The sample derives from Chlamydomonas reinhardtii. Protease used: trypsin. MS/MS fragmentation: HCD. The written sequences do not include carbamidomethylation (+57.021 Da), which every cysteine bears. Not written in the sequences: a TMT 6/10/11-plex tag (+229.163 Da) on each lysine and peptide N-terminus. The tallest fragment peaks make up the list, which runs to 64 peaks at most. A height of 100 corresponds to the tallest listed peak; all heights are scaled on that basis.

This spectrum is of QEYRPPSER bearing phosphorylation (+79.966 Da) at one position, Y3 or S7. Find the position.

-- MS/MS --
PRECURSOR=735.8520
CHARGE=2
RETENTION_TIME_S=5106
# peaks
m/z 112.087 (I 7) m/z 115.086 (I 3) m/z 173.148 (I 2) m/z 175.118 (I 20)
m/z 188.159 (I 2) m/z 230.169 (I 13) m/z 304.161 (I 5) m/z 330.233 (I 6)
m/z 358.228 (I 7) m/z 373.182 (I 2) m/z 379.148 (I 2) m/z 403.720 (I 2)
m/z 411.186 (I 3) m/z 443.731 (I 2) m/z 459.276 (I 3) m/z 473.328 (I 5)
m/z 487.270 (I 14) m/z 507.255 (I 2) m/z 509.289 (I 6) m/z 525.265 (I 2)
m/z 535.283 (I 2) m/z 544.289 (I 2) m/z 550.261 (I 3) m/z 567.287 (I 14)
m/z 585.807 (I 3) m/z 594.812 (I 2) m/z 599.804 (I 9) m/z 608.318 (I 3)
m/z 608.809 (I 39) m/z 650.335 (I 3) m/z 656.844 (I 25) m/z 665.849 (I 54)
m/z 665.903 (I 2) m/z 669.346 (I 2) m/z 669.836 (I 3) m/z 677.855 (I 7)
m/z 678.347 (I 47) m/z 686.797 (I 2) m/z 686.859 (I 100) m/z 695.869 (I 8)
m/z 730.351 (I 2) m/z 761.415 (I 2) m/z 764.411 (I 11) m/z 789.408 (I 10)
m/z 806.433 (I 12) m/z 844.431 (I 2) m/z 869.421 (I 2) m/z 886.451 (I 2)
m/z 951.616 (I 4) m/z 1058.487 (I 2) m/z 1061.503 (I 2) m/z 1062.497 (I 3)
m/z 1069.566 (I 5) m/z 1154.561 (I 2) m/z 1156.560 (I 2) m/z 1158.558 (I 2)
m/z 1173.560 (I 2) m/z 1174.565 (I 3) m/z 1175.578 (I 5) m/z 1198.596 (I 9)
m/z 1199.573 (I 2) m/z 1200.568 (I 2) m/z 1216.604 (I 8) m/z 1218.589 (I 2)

The site is S7, that is, QEYRPPS(+79.97)ER. Supporting ion data: y_6 2+ at 411.186, b_3 at 650.335 and b_4 at 806.433. Fit: S7, not Y3.

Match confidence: near certain, 99%
Annotation:
immonium R-NH3	112.087
y_1	175.118
tag ion	230.169
y_2	304.161
a_1	330.233
b_1	358.228
y_3-H3PO4	373.182
b_4 2+	403.720
y_6 2+	411.186
b_5-NH3 2+	443.731
a_2	459.276
b_2	487.270
b_7-H3PO4 2+	535.283
y_5-H3PO4	567.287
b_8-H3PO4 2+	599.804
b_3	650.335
parent-H3PO4 2+	686.859
b_4-NH3	789.408
b_4	806.433
b_7-H3PO4	1069.566
b_8-H3PO4	1198.596